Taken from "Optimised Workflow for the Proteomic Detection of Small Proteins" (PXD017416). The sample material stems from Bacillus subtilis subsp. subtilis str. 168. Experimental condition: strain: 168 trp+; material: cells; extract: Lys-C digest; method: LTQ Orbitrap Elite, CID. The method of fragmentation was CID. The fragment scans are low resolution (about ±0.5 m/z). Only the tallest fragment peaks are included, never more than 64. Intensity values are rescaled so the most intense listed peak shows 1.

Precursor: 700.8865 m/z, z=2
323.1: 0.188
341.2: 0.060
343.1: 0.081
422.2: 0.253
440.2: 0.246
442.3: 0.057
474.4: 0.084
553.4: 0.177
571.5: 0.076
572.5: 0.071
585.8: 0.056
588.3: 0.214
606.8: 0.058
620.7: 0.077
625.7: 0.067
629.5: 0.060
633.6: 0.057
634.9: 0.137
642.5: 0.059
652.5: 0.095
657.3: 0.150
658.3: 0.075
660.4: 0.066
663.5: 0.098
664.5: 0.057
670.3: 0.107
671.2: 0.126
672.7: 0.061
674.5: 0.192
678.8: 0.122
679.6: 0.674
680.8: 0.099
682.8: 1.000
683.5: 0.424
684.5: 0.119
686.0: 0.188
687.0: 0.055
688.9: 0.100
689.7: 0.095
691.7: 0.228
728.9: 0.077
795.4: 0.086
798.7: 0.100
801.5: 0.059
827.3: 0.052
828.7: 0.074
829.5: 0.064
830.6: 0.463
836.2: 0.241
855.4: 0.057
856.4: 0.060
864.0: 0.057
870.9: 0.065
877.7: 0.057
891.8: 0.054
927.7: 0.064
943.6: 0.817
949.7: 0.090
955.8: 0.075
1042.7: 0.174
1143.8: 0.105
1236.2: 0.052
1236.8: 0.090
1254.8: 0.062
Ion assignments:
341.2 b3-H2O
440.2 b4-H2O
474.4 y4
553.4 b5-H2O
588.3 y5
795.4 b7-H2O
830.6 y7
927.7 b8
943.6 y8
1042.7 y9 or b9
1143.8 y10
1236.8 b11-H2O
1254.8 b11
Ranked matches:
1. (+57.02)-EATVLELNDLVK	55%
2. E(+57.02)ATVLELNDLVK	10%
3. something else	35%
Observed mass: 1399.758 Da